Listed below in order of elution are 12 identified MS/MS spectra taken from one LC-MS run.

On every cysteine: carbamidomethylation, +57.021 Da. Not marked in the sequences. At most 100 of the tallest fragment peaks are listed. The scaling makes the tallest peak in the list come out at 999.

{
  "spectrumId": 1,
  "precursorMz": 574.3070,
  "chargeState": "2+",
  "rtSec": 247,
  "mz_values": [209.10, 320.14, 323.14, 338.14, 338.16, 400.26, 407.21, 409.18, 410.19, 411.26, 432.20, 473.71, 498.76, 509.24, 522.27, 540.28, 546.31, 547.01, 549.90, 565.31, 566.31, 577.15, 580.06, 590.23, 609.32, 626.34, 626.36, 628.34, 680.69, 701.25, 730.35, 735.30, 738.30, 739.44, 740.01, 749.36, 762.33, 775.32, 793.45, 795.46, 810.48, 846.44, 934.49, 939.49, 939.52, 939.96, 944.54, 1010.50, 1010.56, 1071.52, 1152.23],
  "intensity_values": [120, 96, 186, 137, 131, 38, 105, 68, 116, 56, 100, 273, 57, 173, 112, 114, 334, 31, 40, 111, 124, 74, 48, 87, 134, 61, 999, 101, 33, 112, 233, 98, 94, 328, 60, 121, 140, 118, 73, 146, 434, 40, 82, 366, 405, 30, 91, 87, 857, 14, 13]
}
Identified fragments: 400.26 is y3 | 626.36 is y5 | 739.44 is y6 | 810.48 is y7 | 939.52 is y8 | 1010.56 is y9 | 209.10 is b2 | 338.14 is b3 | 409.18 is b4 | 522.27 is b5 | 609.32 is y5-NH3 | 793.45 is y7-NH3 | 320.14 is b3-H2O | 730.35 is b7-H2O | 565.31 is precursor-H2O^2
Suggested sequence: HAEALPEKPR (99%)
PTMs: none
Calculated mass: 1146.6146 Da
Intensity explained: 52%
Bonds covered: 6 of 9
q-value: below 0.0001
Neutral mass: 1146.599 Da

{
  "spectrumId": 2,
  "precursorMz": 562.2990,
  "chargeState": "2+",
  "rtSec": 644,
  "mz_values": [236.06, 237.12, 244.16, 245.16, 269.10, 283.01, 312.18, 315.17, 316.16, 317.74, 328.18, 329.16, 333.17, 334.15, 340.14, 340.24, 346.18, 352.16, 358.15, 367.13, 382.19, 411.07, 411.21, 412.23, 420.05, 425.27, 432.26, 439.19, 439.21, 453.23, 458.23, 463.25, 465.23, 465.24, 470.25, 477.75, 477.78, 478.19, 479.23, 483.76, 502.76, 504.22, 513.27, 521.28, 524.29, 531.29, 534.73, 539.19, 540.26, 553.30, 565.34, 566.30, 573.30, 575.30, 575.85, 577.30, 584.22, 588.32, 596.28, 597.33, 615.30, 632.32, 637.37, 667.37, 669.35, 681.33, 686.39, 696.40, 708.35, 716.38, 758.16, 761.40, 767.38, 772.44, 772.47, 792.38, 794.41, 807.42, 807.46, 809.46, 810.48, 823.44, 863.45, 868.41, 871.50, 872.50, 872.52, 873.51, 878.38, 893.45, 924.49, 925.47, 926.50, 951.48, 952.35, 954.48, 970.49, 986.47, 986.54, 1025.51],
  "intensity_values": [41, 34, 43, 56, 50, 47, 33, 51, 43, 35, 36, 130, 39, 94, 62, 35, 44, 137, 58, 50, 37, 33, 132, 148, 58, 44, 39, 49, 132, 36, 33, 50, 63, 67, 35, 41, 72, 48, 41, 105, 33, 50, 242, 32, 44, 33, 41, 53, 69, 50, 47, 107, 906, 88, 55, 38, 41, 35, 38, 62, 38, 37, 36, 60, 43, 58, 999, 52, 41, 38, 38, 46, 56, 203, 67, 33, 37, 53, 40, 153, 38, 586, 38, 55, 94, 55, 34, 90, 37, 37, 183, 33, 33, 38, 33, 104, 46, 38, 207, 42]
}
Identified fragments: 312.18 is y2 | 588.32 is y4 | 772.44 is y6 | 871.50 is y7 | 986.54 is y8 | 352.16 is b3 | 465.24 is b4 | 334.15 is b3-H2O | 794.41 is b7-H2O | 553.30 is precursor-H2O^2
Suggested sequence: HDVIALYHR (90%)
PTMs: none
Calculated mass: 1122.5934 Da
Intensity explained: 11%
Bonds covered: 6 of 8
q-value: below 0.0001
Neutral mass: 1122.583 Da

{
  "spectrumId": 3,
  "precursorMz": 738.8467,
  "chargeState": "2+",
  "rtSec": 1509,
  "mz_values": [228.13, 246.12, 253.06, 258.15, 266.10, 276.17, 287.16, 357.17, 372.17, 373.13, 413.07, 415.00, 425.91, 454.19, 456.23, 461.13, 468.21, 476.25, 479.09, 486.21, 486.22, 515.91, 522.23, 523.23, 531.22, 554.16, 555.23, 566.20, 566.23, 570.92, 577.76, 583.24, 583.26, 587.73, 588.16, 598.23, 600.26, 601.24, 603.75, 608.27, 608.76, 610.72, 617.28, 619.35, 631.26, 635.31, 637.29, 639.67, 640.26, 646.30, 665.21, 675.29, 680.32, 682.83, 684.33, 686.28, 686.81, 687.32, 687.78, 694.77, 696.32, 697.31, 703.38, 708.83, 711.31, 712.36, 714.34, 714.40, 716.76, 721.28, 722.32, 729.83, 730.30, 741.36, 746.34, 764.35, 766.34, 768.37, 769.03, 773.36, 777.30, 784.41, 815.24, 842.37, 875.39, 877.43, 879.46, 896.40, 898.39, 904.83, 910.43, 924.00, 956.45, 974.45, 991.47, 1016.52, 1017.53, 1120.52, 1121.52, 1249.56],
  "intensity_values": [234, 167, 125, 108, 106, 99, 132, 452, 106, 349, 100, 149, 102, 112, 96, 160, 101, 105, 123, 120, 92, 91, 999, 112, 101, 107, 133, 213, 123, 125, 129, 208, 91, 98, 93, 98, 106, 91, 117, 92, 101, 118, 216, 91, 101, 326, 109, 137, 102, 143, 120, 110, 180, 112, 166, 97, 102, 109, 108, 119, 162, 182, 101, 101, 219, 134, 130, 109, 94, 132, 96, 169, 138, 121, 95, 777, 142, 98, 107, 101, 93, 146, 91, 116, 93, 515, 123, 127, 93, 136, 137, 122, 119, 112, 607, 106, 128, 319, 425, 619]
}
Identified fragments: 522.23 is y4 | 635.31 is y5 | 764.35 is y6 | 877.43 is y7 | 991.47 is y8 | 1120.52 is y9 | 1249.56 is y10 | 228.13 is b2 | 357.17 is b3 | 842.37 is b7 | 258.15 is y2-NH3 | 746.34 is y6-H2O | 974.45 is y8-NH3 | 468.21 is b4-H2O | 696.32 is b6-NH3 | 729.83 is precursor-H2O^2 | 372.17 is int LEE | 1121.52 is y9 isotope
Suggested sequence: NLEENIEICSQK (99%)
PTMs: only the fixed ones
Calculated mass: 1475.6926 Da
Intensity explained: 38%
Bonds covered: 7 of 11
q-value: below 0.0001
Neutral mass: 1475.679 Da

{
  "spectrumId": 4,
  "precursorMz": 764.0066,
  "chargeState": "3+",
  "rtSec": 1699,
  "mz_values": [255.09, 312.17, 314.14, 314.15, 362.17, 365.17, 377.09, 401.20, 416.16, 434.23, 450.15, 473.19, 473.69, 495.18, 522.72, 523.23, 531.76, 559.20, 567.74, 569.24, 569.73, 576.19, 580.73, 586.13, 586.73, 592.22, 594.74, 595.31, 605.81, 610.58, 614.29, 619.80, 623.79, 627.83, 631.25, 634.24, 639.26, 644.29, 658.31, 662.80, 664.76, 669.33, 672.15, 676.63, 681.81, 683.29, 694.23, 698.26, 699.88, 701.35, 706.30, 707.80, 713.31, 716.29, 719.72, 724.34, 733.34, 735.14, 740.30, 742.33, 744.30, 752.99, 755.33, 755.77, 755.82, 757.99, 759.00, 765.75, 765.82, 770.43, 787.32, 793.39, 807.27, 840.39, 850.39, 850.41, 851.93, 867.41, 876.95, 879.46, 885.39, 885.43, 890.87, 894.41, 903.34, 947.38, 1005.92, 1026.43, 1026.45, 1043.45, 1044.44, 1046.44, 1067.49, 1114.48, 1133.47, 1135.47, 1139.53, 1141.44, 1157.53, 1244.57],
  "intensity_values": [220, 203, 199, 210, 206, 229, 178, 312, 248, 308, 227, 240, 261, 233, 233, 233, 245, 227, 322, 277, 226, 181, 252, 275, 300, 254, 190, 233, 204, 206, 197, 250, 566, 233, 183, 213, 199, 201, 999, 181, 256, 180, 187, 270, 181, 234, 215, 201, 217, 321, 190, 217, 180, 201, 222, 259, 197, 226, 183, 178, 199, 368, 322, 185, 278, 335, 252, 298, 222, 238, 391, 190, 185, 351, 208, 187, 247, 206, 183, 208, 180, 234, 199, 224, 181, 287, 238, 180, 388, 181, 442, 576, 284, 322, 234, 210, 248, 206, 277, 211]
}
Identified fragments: 434.23 is y4 | 658.31 is y6 | 1046.44 is y9 | 1133.47 is y10 | 623.79 is y11^2 | 362.17 is b3 | 787.32 is b6 | 473.19 is b8^2 | 1044.44 is b9 | 1157.53 is b10 | 1244.57 is b11 | 1026.45 is b9-H2O | 1139.53 is b10-H2O | 614.29 is b11-NH3^2
Suggested sequence: DFVCHQGTVLSCDISHDATK (90%)
PTMs: only the fixed ones
Calculated mass: 2289.0154 Da
Intensity explained: 21%
Bonds covered: 8 of 19
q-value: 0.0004
Neutral mass: 2288.998 Da

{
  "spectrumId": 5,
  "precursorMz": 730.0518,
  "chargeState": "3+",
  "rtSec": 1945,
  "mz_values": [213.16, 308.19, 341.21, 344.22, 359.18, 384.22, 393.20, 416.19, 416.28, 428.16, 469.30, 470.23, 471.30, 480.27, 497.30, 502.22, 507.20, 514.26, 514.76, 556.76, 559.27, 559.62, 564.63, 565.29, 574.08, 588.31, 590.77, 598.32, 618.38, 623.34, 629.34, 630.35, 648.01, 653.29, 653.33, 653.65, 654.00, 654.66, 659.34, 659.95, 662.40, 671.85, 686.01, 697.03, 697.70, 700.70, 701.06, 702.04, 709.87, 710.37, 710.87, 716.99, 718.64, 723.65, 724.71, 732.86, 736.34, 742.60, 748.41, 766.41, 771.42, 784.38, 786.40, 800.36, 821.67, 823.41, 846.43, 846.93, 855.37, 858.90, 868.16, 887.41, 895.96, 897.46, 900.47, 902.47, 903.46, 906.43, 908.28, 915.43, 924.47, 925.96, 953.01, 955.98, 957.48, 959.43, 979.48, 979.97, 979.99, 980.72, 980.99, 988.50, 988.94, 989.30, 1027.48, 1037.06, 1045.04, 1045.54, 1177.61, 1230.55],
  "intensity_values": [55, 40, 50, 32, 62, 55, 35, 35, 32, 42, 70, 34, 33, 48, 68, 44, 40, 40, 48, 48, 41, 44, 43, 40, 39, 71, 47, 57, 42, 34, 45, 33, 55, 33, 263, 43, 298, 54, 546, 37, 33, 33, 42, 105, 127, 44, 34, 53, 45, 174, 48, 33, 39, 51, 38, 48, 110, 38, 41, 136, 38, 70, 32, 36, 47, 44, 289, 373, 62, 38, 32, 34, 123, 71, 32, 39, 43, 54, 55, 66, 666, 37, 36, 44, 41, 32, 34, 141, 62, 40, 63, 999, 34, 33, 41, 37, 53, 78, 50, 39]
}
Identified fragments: 416.28 is y4 | 618.38 is y6 | 588.31 is y11^2 | 709.87 is y13^2 | 766.41 is y14^2 | 846.43 is y15^2 | 895.96 is y16^2 | 924.47 is y17^2 | 988.50 is y18^2 | 659.34 is y18^3 | 1045.04 is y19^2 | 697.03 is y19^3 | 213.16 is b2 | 341.21 is b3 | 497.30 is b5 | 915.43 is b17^2 | 979.48 is y18-H2O^2 | 979.99 is y18-NH3^2 | 480.27 is b5-NH3 | 906.43 is b17-H2O^2 | 955.98 is b18-H2O^2 | 470.23 is int SRPE | 846.93 is y15^2 isotope | 1045.54 is y19^2 isotope
Suggested sequence: VIQGVCLSRPETTETTGVIK (90%)
PTMs: only the fixed ones
Calculated mass: 2187.1569 Da
Intensity explained: 50%
Bonds covered: 11 of 19
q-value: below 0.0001
Neutral mass: 2187.134 Da

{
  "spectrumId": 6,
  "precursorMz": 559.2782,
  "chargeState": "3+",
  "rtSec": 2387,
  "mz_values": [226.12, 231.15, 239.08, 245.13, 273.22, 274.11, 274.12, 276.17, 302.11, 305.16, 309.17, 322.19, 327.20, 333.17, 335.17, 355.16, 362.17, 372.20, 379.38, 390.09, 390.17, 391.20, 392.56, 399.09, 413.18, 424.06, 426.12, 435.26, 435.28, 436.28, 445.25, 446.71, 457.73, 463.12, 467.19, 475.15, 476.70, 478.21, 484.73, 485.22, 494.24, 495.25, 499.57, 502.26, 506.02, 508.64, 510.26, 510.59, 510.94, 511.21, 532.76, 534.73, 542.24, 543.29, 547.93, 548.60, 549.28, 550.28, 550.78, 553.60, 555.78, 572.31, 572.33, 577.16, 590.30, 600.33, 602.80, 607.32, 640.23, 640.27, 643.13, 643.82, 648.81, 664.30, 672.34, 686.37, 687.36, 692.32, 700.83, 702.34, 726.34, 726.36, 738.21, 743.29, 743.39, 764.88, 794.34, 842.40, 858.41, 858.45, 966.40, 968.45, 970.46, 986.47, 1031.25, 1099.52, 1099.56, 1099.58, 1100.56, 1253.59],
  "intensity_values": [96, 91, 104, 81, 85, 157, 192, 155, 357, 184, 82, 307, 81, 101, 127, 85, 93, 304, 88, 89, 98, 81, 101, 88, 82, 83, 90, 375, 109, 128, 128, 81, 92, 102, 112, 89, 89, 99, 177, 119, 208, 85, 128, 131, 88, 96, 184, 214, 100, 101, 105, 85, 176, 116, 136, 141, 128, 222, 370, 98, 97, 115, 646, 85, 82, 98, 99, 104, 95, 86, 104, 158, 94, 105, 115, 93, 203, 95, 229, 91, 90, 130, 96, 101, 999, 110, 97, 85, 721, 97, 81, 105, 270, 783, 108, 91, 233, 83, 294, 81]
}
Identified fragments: 322.19 is y2 | 435.26 is y3 | 572.33 is y4 | 686.37 is y5 | 743.39 is y6 | 372.20 is y6^2 | 858.41 is y7 | 986.47 is y8 | 1099.56 is y9 | 550.28 is y9^2 | 700.83 is y11^2 | 764.88 is y12^2 | 510.26 is y12^3 | 276.17 is b2 | 391.20 is b3 | 305.16 is y2-NH3 | 335.17 is y5-NH3^2 | 726.36 is y6-NH3 | 968.45 is y8-H2O | 484.73 is y8-H2O^2 | 485.22 is y8-NH3^2 | 692.32 is y11-NH3^2 | 672.34 is b5-H2O | 553.60 is precursor-NH3^3 | 543.29 is int KDWL | 510.59 is y12^3 isotope | 1100.56 is y9 isotope
Suggested sequence: FKDWLQDGNHLFR (99%)
PTMs: none
Calculated mass: 1674.8267 Da
Intensity explained: 46%
Bonds covered: 11 of 12
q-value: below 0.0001
Neutral mass: 1674.813 Da

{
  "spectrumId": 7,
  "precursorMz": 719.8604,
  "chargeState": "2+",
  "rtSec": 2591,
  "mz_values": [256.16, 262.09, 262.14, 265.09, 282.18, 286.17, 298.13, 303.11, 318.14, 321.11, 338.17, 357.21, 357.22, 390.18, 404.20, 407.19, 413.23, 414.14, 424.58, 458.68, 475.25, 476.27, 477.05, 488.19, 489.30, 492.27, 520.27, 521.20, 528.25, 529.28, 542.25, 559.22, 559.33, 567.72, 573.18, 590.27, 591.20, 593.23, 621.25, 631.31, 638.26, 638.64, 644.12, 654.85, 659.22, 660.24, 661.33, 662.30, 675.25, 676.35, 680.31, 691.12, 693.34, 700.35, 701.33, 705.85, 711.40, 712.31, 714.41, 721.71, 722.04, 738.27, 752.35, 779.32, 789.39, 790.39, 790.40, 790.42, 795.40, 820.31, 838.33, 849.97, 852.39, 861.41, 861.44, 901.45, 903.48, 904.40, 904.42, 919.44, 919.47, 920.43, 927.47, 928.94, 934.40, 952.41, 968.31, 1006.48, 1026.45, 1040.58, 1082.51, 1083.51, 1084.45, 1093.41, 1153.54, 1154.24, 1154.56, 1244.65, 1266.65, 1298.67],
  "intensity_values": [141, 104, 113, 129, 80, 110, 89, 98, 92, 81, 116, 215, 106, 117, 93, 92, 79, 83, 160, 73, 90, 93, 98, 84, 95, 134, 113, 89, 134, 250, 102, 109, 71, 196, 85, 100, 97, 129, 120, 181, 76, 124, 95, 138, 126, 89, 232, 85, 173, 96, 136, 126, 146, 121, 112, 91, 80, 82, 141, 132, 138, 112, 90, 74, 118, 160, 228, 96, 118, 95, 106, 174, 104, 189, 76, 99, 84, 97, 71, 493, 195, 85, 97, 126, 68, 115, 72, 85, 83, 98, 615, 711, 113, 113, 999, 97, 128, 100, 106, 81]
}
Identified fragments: 262.14 is y2 | 790.42 is y7 | 919.47 is y8 | 1082.51 is y9 | 1153.54 is y10 | 1266.65 is y11 | 357.22 is b4 | 520.27 is b5 | 901.45 is y8-H2O | 631.31 is b6-H2O | 1083.51 is y9 isotope
Suggested sequence: TAIAYEACALIDK (99%)
PTMs: only the fixed ones
Calculated mass: 1437.7174 Da
Intensity explained: 24%
Bonds covered: 6 of 12
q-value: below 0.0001
Neutral mass: 1437.706 Da

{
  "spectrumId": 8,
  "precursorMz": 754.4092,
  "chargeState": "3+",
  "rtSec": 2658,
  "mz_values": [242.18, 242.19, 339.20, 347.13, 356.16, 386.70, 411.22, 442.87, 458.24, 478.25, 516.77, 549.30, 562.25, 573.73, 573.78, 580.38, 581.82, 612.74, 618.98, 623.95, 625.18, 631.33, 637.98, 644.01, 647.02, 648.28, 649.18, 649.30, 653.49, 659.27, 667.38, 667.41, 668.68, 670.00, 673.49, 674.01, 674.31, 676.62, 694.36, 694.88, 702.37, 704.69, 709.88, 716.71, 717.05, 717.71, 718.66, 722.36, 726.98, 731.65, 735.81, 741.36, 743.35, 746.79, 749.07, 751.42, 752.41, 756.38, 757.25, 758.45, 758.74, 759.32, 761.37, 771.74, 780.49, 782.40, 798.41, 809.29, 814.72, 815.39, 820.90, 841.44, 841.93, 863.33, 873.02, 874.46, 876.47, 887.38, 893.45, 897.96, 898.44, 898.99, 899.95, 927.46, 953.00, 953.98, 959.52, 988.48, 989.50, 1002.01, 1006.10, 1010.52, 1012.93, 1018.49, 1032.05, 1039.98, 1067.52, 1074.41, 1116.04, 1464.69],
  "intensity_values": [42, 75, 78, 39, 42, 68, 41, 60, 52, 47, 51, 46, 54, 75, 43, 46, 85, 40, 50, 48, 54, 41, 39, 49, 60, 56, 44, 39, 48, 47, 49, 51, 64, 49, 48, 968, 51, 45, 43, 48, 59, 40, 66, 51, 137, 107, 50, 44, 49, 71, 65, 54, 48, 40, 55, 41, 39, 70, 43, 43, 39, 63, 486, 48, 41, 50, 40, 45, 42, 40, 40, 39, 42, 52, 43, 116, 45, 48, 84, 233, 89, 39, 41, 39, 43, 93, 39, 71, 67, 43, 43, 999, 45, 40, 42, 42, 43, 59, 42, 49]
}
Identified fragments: 648.28 is y5 | 761.37 is y6 | 874.46 is y7 | 988.48 is y8 | 741.36 is y12^2 | 841.44 is y14^2 | 897.96 is y15^2 | 1010.52 is y17^2 | 674.01 is y17^3 | 242.19 is b2 | 580.38 is b5 | 667.41 is b6 | 780.49 is b7 | 743.35 is y6-H2O | 1464.69 is y12-NH3 | 953.00 is y16-H2O^2 | 1002.01 is y17-NH3^2 | 667.38 is int PQLSLQ
Suggested sequence: LKPQLSLQDHLNILEENTR (90%)
PTMs: none
Calculated mass: 2260.2175 Da
Intensity explained: 45%
Bonds covered: 9 of 18
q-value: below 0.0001
Neutral mass: 2260.206 Da

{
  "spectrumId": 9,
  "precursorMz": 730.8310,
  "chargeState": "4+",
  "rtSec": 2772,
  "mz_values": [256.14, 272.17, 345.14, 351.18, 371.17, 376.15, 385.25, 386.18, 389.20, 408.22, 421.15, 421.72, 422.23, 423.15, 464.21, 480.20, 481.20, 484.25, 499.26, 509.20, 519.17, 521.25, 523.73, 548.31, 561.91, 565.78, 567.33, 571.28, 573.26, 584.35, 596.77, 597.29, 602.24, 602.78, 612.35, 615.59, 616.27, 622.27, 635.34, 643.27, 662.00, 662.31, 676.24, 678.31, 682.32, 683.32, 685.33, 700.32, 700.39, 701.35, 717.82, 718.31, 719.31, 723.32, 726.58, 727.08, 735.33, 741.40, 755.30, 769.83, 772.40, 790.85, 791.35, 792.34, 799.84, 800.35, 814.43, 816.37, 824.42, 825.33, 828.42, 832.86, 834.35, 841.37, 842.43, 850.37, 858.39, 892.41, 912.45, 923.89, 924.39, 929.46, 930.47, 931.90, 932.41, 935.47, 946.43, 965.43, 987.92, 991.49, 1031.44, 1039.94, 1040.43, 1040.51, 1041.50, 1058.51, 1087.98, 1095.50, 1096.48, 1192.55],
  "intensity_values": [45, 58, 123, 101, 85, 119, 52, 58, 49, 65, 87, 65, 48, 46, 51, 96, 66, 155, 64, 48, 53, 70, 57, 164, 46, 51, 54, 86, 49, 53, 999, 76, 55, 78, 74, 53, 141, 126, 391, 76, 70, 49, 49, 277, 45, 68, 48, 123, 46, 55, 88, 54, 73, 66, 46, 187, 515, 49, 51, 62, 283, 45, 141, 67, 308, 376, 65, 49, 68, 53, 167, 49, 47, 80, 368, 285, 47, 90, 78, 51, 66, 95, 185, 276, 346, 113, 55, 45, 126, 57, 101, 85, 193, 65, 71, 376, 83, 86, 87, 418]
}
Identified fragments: 272.17 is y2 | 385.25 is y3 | 548.31 is y4 | 635.34 is y5 | 772.40 is y6 | 935.47 is y7 | 1095.50 is y8 | 1192.55 is y9 | 596.77 is y9^2 | 678.31 is y10^2 | 735.33 is y11^2 | 799.84 is y12^2 | 850.37 is y13^2 | 931.90 is y14^2 | 1039.94 is y16^2 | 1096.48 is y17^2 | 616.27 is b5 | 842.43 is b7 | 421.72 is b7^2 | 929.46 is b8 | 1058.51 is b9 | 790.85 is y12-H2O^2 | 841.37 is y13-H2O^2 | 824.42 is b7-H2O | 717.82 is b12-NH3^2 | 814.43 is a7 | 345.14 is int TEN | 371.17 is int PCL | 386.18 is int KPC | 421.15 is int YPC | 484.25 is int PCLL | 571.28 is int PCLLS | 700.32 is int PCLLSE | 932.41 is y14^2 isotope
Suggested sequence: TEKPCLLSEYTENYPCYHSYLPR (99%)
PTMs: only the fixed ones
Calculated mass: 2919.3208 Da
Intensity explained: 58%
Bonds covered: 17 of 22
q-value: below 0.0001
Neutral mass: 2919.295 Da

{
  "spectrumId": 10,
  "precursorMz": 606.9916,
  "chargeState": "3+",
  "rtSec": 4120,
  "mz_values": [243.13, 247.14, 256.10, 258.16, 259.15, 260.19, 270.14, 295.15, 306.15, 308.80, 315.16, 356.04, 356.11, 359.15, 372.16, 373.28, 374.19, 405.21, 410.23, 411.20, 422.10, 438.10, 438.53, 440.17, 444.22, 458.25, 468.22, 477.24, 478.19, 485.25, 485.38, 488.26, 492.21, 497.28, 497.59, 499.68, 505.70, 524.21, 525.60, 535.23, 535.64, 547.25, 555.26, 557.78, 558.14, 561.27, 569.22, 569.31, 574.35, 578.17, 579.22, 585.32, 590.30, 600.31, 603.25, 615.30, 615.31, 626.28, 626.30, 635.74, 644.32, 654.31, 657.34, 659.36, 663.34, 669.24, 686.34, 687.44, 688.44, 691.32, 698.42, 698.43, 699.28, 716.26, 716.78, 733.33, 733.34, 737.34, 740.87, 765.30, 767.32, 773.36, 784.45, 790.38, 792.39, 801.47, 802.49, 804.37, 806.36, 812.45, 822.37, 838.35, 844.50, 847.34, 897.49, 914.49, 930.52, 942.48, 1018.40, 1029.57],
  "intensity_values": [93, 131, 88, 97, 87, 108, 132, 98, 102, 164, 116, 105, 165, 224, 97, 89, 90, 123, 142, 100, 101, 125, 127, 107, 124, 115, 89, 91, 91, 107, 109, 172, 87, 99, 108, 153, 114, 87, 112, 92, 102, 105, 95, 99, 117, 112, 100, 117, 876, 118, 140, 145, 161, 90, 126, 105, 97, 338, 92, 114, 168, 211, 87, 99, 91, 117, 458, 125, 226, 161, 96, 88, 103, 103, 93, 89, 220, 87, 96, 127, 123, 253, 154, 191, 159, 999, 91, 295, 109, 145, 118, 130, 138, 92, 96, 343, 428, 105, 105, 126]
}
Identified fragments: 260.19 is y2 | 373.28 is y3 | 574.35 is y5 | 687.44 is y6 | 801.47 is y7 | 930.52 is y8 | 1029.57 is y9 | 485.25 is b4 | 790.38 is b7 | 784.45 is y7-NH3 | 659.36 is y12-NH3^2 | 468.22 is b4-NH3 | 626.28 is b6-NH3 | 773.36 is b7-NH3 | 258.16 is a2 | 405.21 is int TGFV
Suggested sequence: WVAQTGFVENINSILK (99%)
PTMs: none
Calculated mass: 1817.9676 Da
Intensity explained: 28%
Bonds covered: 8 of 15
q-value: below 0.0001
Neutral mass: 1817.953 Da

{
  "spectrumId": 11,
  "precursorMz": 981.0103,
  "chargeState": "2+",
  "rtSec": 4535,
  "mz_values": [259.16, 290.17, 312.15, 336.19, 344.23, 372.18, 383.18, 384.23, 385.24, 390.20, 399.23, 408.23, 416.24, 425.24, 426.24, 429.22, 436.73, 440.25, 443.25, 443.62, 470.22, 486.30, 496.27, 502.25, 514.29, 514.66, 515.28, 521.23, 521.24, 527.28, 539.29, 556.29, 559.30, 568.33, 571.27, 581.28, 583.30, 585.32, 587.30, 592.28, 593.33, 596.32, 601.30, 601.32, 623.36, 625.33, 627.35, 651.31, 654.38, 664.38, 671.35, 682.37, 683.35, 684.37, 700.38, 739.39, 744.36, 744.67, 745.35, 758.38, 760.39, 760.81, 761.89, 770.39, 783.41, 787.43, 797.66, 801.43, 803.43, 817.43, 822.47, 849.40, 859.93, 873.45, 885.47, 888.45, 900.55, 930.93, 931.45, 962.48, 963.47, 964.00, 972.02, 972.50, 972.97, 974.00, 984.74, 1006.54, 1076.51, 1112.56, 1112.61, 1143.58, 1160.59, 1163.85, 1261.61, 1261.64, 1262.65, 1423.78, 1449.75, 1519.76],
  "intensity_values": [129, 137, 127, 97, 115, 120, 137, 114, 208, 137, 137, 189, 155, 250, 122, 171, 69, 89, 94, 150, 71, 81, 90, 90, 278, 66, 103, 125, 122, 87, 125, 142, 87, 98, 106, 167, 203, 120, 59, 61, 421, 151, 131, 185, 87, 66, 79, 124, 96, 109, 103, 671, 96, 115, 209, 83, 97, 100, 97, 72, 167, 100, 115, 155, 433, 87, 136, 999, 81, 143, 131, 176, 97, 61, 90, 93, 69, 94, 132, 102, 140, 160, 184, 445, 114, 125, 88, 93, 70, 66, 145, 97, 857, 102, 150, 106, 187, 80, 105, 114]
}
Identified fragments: 390.20 is y3 | 521.24 is y4 | 849.40 is y7 | 962.48 is y8 | 1160.59 is y10 | 1261.64 is y11 | 443.25 is b4 | 514.29 is b5 | 601.32 is b6 | 700.38 is b7 | 801.43 is b8 | 1112.61 is b11 | 372.18 is y3-H2O | 744.36 is y6-H2O | 745.35 is y6-NH3 | 1143.58 is y10-NH3 | 312.15 is b3-H2O | 425.24 is b4-H2O | 496.27 is b5-H2O | 583.30 is b6-H2O | 682.37 is b7-H2O | 783.41 is b8-H2O | 1423.78 is b14-NH3 | 972.02 is precursor-H2O^2 | 972.50 is precursor-NH3^2 | 527.28 is int PTLSQ
Suggested sequence: ELSLASVTPTLSQLMDQK (99%)
PTMs: none
Calculated mass: 1960.0187 Da
Intensity explained: 43%
Bonds covered: 9 of 17
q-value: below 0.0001
Neutral mass: 1960.006 Da

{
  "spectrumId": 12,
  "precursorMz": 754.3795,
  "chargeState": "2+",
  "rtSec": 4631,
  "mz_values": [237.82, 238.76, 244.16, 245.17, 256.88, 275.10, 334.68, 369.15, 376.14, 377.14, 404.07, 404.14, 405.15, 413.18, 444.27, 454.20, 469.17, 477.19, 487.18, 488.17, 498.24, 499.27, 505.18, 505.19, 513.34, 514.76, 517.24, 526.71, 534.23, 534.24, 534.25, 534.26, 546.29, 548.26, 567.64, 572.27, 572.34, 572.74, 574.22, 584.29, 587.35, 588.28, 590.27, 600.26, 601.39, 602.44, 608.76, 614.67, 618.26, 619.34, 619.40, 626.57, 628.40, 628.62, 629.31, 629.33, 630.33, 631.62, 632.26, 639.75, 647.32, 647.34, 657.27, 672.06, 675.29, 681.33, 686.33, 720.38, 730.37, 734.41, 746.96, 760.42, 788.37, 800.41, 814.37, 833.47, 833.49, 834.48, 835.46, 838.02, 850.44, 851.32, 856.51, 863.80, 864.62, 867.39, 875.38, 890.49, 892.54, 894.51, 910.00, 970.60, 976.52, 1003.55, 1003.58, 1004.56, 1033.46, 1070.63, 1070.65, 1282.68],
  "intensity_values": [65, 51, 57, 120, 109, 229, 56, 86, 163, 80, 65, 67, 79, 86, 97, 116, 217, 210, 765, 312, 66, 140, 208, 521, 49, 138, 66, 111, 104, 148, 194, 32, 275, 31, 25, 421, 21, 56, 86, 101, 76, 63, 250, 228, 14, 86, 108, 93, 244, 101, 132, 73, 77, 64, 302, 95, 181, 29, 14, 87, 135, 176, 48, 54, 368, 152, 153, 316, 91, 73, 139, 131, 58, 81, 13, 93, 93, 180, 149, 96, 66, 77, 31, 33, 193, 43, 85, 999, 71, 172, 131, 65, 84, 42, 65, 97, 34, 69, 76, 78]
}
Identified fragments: 244.16 is y2 | 720.38 is y6 | 833.47 is y7 | 890.49 is y8 | 1003.58 is y9 | 275.10 is b2 | 404.14 is b3 | 505.19 is b4 | 618.26 is b5 | 675.29 is b6 | 788.37 is b7 | 587.35 is y5-H2O | 487.18 is b4-H2O | 488.17 is b4-NH3 | 600.26 is b5-H2O | 1033.46 is b9-NH3 | 376.14 is a3
Suggested sequence: [-17.0265]-QYETIGLDFTIPK (99%)
PTMs: cyclisation to pyroglutamate on the N-terminus
Calculated mass: 1506.7606 Da
Intensity explained: 35%
Bonds covered: 7 of 12
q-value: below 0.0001
Neutral mass: 1506.744 Da

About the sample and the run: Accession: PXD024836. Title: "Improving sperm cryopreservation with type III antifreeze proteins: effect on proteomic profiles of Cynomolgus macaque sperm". Sample details: organism: Macaca fascicularis; material: sperm. Protein digestion was performed with trypsin. The spectra were recorded on timsTOF Pro.